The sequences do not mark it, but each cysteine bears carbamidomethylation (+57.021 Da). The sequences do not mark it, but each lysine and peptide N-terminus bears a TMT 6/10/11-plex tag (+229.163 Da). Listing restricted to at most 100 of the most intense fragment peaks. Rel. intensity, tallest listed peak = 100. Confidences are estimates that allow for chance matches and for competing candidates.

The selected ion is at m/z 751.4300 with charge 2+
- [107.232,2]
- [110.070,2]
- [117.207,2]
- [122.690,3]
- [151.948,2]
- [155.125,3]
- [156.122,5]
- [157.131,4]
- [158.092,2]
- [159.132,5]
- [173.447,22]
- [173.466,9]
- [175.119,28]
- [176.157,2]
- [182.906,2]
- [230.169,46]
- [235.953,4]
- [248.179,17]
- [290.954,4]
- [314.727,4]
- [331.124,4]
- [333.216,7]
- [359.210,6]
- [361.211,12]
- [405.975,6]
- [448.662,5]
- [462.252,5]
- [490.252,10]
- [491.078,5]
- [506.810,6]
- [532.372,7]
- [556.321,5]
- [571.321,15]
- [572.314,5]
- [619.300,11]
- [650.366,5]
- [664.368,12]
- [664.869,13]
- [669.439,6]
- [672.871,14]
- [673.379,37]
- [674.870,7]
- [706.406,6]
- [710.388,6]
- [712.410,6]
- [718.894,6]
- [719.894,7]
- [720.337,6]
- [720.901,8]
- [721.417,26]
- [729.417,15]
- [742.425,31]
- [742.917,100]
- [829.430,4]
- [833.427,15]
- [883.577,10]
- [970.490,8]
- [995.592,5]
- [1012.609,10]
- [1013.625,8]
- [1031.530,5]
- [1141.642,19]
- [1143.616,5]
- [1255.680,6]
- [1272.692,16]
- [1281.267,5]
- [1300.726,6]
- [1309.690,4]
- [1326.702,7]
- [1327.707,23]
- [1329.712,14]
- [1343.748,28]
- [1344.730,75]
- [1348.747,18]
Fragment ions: 742.917 (precursor-NH3^2), 230.169 (intact tag), 742.425 (precursor-H2O^2), 175.119 (y1), 1141.642 (y7), 571.321 (y7^2), 833.427 (b5), 664.869 (b7^2 iso1), 361.211 (b1), 664.368 (b7^2), 619.300 (b3), 1012.609 (y6), 490.252 (b2), 883.577 (y5), 970.490 (b6), 532.372 (y2), 333.216 (a1), 506.810 (y6^2), 669.439 (y3), 720.337 (b4), 995.592 (y6-NH3), 462.252 (a2), 110.070 (imm(H)), 158.092 (y1-NH3)
Putative peptide: MEETLHKR
Reliability: near certain, 99%
Modified residues: only the fixed ones
Matched intensity: 44%
Bond coverage: 7 of 7
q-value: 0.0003
Source protein: Chaperone protein ClpC1, chloroplastic (CLPC1, Q9FI56)
Position in protein: 602-609
Species: Arabidopsis thaliana
Precursor neutral mass: 1500.845 Da
Order not fixed by the main ion series: none

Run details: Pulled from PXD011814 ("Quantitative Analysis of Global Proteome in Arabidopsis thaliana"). Derived from Arabidopsis thaliana. Sample conditions: material: seedling. Protease used: trypsin. The instrument was Q Exactive, and the fragmentation method was HCD.